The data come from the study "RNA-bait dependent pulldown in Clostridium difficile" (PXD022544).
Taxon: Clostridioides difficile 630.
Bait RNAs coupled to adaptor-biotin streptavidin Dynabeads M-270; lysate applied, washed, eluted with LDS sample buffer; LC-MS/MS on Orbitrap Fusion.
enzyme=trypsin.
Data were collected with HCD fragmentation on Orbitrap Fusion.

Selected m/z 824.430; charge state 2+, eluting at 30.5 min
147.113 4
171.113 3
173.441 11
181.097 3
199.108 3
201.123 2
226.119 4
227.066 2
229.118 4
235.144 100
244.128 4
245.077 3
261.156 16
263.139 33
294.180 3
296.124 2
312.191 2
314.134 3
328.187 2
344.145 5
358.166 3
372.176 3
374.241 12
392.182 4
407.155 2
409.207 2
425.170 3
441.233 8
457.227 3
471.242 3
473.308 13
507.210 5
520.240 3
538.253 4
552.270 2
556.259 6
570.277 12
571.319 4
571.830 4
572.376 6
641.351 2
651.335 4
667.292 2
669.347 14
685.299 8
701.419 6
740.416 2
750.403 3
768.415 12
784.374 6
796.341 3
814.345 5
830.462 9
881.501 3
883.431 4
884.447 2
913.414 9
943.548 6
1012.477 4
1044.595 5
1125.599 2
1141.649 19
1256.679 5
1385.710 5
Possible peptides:
  YVEDPTLEEVVINK - high, 99%
Mods: none
Calculated mass: 1646.8403 Da
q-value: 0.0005
From protein: Lon protease (lon, Q180E4)
Position in protein: 566-579
Organism: Clostridioides difficile
Peak assignments:
147.113 → y1
261.156 → y2
374.241 → y3
473.308 → y4
572.376 → y5
701.419 → y6
830.462 → y7
943.548 → y8
1044.595 → y9
1141.649 → y10
1256.679 → y11
1385.710 → y12
263.139 → b2
392.182 → b3
507.210 → b4
244.128 → y2-NH3
235.144 → a2
171.113 → internal-PT-CO
181.097 → internal-PT-H2O
199.108 → internal-PT
201.123 → internal-VE-CO
227.066 → internal-ED-H2O
229.118 → internal-VE
245.077 → internal-ED
294.180 → internal-PTL-H2O
296.124 → internal-DPT-H2O
312.191 → internal-PTL
314.134 → internal-DPT
328.187 → internal-EVV
344.145 → internal-VED
372.176 → internal-LEE
441.233 → internal-PTLE
457.227 → internal-EEVV
471.242 → internal-LEEV
570.277 → internal-PTLEE
669.347 → internal-PTLEEV